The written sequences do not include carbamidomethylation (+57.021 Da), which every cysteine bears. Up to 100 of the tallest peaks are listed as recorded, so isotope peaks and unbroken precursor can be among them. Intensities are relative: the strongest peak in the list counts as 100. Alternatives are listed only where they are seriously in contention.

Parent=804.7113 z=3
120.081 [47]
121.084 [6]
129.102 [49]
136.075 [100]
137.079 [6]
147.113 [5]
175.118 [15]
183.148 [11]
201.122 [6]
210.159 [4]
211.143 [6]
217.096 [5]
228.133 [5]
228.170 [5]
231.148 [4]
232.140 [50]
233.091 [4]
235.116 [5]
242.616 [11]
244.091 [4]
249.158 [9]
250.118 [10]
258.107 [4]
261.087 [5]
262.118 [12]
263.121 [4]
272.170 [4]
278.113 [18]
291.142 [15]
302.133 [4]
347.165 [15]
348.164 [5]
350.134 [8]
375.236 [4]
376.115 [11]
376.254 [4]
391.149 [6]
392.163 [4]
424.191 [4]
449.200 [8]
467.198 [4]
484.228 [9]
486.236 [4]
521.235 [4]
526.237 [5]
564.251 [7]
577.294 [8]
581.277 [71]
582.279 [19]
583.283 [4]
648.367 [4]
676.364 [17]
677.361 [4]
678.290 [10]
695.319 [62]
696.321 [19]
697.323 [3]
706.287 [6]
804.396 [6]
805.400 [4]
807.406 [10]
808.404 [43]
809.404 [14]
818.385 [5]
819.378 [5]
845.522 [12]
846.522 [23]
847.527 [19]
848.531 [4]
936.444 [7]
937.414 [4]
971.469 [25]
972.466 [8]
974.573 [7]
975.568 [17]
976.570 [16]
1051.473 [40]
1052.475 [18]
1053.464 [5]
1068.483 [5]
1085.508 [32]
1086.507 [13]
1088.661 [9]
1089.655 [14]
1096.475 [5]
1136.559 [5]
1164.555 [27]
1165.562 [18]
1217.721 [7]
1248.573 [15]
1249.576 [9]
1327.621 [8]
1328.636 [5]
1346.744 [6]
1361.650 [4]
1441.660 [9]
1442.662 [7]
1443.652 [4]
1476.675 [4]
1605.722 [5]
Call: KVFSDVMEDLYNYINPHN[+0.9840]GR
Match probability: 99%
PTMs: deamidation on N18 | Molecular formula: C107H158N28O34S | Calculated monoisotopic mass: 2411.1216 Da | Precursor error: -3.9 ppm | Backbone bonds with an ion: 17 of 19 | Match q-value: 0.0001 | From protein: Ribonucleoside-diphosphate reductase large subunit (Rrm1, P07742) | Measured neutral mass: 2411.112 Da | Stretches of unproven order: K1-V2, S4-D5
Matched peaks:
- y1 +R, 175.118
- y2 +G, 232.140
- y3 +N[+0.9840], 347.165
- y4 +H, 484.228
- y4(2+), 242.616
- y5 +P, 581.277
- y5(2+), 291.142
- y6 +N, 695.319
- y6(2+), 348.164
- y7 +I, 808.404
- y8 +Y, 971.469
- y8(2+), 486.236
- y9 +N, 1085.508
- y10 +Y, 1248.573
- y11 +L, 1361.650
- y12 +D, 1476.675
- y13 +E, 1605.722
- b2 +KV, 228.170
- b3 +F, 375.236
- b5 +SD, 577.294
- b6 +V, 676.364
- b7 +M, 807.406
- b8 +E, 936.444
- b9 +D, 1051.473
- b9(2+), 526.237
- b10 +L, 1164.555
- b11 +Y, 1327.621
- b12 +N, 1441.660
- y4-NH3, 467.198
- y5-NH3, 564.251
- y6-NH3, 678.290
- y9-NH3, 1068.483
- b2-H2O, 210.159
- b2-NH3, 211.143
- a6, 648.367
- a10, 1136.559
- internal-IN, 228.133
- internal-PH, 235.116
- internal-YN-CO, 250.118
- internal-ME, 261.087
- internal-YN, 278.113
- internal-SDV, 302.133
- internal-FSD, 350.134
- internal-MED, 376.115
- internal-VFSD, 449.200
- immonium F, 120.081
- immonium Y, 136.075
- immonium F 13C, 121.084
- immonium Y 13C, 137.079
- y5 13C, 582.279
- y5 13C2, 583.283
- y6 13C, 696.321
- y6 13C2, 697.323
- y7 13C, 809.404
- y8 13C, 972.466
- b9 13C, 1052.475
- y9 13C, 1086.507
- b10 13C, 1165.562
- y10 13C, 1249.576
- b12 13C, 1442.662

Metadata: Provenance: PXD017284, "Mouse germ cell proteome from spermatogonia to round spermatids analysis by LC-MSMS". The analysed material came from Mus musculus. The enzyme used for digestion was trypsin. The instrument in this experiment was Q Exactive HF; ions were fragmented by HCD.